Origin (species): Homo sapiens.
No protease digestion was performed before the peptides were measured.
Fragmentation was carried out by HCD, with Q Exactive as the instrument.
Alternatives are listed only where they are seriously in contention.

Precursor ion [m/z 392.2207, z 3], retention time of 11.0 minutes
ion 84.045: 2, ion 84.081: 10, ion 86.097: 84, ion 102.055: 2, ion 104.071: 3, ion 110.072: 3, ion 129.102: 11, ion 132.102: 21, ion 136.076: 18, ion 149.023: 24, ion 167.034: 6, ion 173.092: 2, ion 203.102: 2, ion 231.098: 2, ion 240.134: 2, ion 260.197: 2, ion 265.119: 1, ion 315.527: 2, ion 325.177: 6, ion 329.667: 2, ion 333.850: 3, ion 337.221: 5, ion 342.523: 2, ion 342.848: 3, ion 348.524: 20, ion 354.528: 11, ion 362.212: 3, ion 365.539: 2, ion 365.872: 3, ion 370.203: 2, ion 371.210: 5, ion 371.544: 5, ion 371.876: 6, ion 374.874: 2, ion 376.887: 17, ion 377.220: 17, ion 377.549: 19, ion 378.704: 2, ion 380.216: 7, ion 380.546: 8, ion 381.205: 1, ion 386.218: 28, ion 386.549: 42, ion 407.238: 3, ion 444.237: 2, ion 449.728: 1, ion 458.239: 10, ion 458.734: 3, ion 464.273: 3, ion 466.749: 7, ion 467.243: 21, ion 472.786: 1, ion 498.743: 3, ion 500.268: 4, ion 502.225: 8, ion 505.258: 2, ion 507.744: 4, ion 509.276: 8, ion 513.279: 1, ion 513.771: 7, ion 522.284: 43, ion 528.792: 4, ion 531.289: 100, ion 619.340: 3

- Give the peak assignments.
  E-H2O immonium: 84.045
K-NH3 immonium: 84.081
L/I immonium: 86.097
E immonium: 102.055
y1: 132.102
a2: 203.102
b2: 231.098
y2: 260.197
y7³⁺: 315.527
b5²⁺: 329.667
y5²⁺: 337.221
precursor-H2O³⁺: 386.218
precursor-NH3³⁺: 386.549
b7-NH3²⁺: 449.728
b7²⁺: 458.239
y7-NH3²⁺: 464.273
y7²⁺: 472.786
b4: 502.225
b8-H2O²⁺: 513.279
b8-NH3²⁺: 513.771
b8²⁺: 522.284
y8-NH3²⁺: 528.792

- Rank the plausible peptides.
  TERDRKEKL
ID confidence: 90%